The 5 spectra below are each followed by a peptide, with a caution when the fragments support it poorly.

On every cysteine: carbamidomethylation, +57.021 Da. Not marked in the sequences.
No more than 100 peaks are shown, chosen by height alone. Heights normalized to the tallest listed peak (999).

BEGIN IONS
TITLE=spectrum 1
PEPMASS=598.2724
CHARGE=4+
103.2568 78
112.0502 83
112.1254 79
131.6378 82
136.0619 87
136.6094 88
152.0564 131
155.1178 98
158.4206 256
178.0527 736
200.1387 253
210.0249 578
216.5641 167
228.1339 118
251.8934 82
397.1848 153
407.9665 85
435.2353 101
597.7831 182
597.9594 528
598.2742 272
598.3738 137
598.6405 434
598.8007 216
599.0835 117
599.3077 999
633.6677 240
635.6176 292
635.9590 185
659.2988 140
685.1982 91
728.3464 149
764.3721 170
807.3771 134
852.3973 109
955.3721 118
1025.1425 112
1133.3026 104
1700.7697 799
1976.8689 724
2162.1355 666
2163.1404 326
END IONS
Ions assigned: nothing assigned
Candidate peptides: not identified

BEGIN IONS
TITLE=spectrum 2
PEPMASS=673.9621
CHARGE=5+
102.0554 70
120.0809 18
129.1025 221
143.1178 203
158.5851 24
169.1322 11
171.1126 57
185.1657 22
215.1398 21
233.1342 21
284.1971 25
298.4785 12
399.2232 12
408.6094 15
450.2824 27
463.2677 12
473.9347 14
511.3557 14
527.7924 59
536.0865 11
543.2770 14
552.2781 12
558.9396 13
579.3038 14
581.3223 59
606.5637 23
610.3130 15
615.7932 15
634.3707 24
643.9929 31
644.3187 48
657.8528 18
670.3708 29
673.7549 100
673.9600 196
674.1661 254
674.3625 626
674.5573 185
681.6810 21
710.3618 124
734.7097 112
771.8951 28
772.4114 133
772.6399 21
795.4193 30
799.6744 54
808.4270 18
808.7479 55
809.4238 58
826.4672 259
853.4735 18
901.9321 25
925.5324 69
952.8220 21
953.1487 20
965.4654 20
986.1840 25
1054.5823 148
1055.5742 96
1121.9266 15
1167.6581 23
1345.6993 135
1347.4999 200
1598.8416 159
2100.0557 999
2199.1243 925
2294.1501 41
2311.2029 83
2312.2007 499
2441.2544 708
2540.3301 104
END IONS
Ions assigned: nothing assigned
Candidate peptides: unassigned

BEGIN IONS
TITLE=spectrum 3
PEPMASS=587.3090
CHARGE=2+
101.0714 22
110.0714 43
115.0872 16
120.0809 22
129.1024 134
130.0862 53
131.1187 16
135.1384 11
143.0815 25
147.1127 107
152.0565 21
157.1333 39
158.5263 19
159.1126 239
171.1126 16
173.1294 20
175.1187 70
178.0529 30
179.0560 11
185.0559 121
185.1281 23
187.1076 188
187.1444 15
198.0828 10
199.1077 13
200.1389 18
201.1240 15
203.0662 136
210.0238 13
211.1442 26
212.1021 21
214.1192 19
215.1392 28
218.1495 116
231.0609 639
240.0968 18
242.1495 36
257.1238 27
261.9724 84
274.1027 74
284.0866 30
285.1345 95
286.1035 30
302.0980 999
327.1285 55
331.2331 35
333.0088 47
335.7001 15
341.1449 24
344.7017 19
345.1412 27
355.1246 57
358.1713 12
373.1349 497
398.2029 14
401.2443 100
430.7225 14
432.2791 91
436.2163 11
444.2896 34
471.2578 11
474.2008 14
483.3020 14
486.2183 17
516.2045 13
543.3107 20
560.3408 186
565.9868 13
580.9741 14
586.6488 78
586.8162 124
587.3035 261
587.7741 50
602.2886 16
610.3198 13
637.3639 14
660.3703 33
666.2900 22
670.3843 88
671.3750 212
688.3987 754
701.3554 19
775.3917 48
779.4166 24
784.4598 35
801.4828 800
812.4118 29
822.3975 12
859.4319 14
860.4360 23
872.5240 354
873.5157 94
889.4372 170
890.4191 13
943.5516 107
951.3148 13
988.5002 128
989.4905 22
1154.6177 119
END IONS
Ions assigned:
* 147.11 = y1 +K
* 331.23 = y3 +AL
* 344.70 = y6++ +LED
* 187.11 = b2 +VS
* 358.17 = b4 +NG
* 129.10 = y1-H2O
* 130.09 = y1-NH3
* 670.38 = y6-H2O
* 341.14 = b4-NH3
* 159.11 = a2
* 101.07 = immonium Q
Candidate peptides:
#1 VSNGQLEDALK, 35%

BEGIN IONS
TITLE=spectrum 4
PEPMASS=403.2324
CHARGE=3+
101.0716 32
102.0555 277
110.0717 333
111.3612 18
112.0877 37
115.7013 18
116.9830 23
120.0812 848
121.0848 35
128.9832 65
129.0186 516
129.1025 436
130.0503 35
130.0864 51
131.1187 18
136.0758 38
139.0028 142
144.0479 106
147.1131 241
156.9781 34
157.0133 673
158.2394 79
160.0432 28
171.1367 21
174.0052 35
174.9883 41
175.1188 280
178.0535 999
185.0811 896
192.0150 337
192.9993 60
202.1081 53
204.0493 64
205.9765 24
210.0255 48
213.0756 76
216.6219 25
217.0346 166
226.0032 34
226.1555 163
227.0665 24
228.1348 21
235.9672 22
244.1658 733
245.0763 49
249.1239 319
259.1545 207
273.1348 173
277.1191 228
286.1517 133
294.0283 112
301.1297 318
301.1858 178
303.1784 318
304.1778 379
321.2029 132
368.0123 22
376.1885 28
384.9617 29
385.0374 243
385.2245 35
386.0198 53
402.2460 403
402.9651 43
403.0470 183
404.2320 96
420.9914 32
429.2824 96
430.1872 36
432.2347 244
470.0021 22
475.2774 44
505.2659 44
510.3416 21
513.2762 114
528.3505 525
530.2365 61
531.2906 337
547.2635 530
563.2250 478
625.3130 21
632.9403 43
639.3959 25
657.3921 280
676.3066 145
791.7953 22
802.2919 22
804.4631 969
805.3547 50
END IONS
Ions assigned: nothing assigned
Candidate peptides: no peptide assigned

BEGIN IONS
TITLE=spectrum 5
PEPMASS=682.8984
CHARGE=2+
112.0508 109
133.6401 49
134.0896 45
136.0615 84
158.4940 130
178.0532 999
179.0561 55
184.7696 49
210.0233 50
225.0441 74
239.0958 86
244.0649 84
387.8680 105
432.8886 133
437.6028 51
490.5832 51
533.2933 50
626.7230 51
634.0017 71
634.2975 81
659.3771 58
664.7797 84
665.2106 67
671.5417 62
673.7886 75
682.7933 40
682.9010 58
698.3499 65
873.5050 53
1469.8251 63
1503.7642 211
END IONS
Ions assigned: nothing assigned
Candidate peptides: none found

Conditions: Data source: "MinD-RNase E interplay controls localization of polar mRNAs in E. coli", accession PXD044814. Biological source: Escherichia coli. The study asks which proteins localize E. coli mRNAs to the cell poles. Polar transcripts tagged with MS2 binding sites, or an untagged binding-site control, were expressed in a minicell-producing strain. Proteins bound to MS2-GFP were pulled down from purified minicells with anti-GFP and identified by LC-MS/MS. Digestion enzyme: trypsin. Instrument = Q Exactive Plus. Peaks come from MaxQuant's processed lists, in which most multiply charged fragments are given as 1+.